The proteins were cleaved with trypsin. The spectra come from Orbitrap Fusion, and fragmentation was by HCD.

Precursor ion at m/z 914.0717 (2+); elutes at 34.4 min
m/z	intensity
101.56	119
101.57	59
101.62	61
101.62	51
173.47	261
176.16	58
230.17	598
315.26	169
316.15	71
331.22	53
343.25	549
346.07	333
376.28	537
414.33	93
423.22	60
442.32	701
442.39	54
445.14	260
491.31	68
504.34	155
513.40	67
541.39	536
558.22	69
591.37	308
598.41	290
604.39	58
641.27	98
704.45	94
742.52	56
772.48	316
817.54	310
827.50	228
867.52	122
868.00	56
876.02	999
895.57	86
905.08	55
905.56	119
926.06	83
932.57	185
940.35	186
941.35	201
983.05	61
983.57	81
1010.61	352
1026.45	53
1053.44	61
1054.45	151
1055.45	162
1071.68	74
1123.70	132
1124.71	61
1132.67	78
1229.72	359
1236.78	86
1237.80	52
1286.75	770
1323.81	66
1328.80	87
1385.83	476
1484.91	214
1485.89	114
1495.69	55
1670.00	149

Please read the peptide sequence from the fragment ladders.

The precursor ion (m/z 914.0717, charge 2+) has a neutral mass of 1826.129 Da.

y ladder from the C-terminus, baseline water + proton = 19.018:
y1 376.28: +357.26 = K(+229.16)
y2 504.34: +128.06 = Q
y3 591.37: +87.03 = S
y4 704.45: +113.08 = L/I
y5 817.54: +113.09 = L/I
y6 932.57: +115.03 = D
y8 1132.67: +200.10 = a gap that fits L/I + S, or T + V (order open)
y9 1229.72: +97.05 = P
y10 1286.75: +57.03 = G
y11 1385.83: +99.08 = V
y12 1484.91: +99.08 = V
Subtracting the last y ion from MH+: 342.23 = L/I with the terminal +229.16

b ions in order from the N-terminus, measured from a proton (1.007):
b1 343.25: +342.24 = L/I with the terminal +229.16
b2 442.32: +99.07 = V
b3 541.39: +99.07 = V
b4 598.41: +57.02 = G
b? 895.57: +297.16 = an unassigned stretch
b? 1010.61: +115.04 = D
b? 1123.70: +113.09 = L/I
b? 1236.78: +113.08 = L/I
b? 1323.81: +87.03 = S
From: last b ion; to: whole peptide (MH+ - H2O); difference: 485.32 = a gap that fits K(+229.16) + Q (order open)

These singly charged ions give only part of the sequence: (+229.16)-LVVGP[200.10 Da]DLLSQK(+229.16). Any L could be I.

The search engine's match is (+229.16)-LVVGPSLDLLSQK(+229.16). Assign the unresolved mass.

- SL: calculated 200.116, observed 200.10
Total: 1826.128 Da calculated, 1826.129 Da from the precursor.

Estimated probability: 0.99
Peak identities:
y1+ 376.28
y2+ 504.34
y3+ 591.37
y4+ 704.45
y5+ 817.54
y6+ 932.57
y8+ 1132.67
y9+ 1229.72
y10+ 1286.75
y11+ 1385.83
y12+ 1484.91
b1+ 343.25
b2+ 442.32
b3+ 541.39
b4+ 598.41
b7+ 895.57
b8+ 1010.61
b9+ 1123.70
b10+ 1236.78
b11+ 1323.81
a1+ 315.26
a2+ 414.33
a3+ 513.40
p-H2O++ 905.08
p-NH3++ 905.56
int SLD 316.15
tag ion 230.17